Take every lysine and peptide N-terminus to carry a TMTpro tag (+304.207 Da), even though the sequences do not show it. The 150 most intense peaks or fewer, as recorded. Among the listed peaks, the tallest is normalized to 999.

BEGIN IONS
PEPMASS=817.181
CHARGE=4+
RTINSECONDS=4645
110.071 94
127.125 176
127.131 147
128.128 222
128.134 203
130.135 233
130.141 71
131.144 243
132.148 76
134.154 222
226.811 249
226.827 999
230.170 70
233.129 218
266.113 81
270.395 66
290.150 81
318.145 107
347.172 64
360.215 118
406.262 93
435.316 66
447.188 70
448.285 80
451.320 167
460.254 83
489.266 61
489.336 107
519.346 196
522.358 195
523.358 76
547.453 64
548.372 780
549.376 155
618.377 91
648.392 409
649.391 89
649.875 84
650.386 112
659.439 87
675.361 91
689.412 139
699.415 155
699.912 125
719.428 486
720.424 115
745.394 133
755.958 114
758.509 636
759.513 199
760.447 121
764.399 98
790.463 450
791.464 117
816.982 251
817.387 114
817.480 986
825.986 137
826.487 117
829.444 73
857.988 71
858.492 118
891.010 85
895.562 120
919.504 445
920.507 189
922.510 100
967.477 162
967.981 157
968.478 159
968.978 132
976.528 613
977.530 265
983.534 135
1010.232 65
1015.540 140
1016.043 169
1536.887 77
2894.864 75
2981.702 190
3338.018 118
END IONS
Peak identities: 451.32 [y1] | 548.37 [y2] | 758.51 [y4] | 895.56 [y5] | 448.29 [y5(2+)] | 649.88 [y8(2+)] | 699.42 [y9(2+)] | 755.96 [y10(2+)] | 857.99 [y12(2+)] | 922.51 [y13(2+)] | 1015.54 [y15(2+)] | 406.26 [b1] | 519.35 [b2] | 648.39 [b3] | 719.43 [b4] | 790.46 [b5] | 919.50 [b6] | 976.53 [b7] | 825.99 [y12-CH4SO(2+)] | 983.53 [y15-CH4SO(2+)] | 318.15 [int GPY] | 447.19 [int EGPY] | 110.07 [immonium H] | 127.13 [reporter] | 127.13 [reporter] | 128.13 [reporter] | 128.13 [reporter] | 130.14 [reporter] | 130.14 [reporter] | 131.14 [reporter] | 132.15 [reporter] | 134.15 [reporter] | 549.38 [y2+i] | 649.39 [b3+i] | 699.91 [y9(2+)+i] | 759.51 [y4+i] | 791.46 [b5+i] | 826.49 [y12-CH4SO(2+)+i] | 858.49 [y12(2+)+i] | 920.51 [b6+i] | 977.53 [b7+i] | 1016.04 [y15(2+)+i]
Putative peptide: TIEAAEGPYGEEGM[Oxidation]IVQQFHPLPK (almost certain)
PTMs: oxidation on M14
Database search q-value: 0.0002
Neutral mass: 3264.695 Da

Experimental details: The digest was prepared with trypsin. Recorded on Orbitrap Fusion Lumos.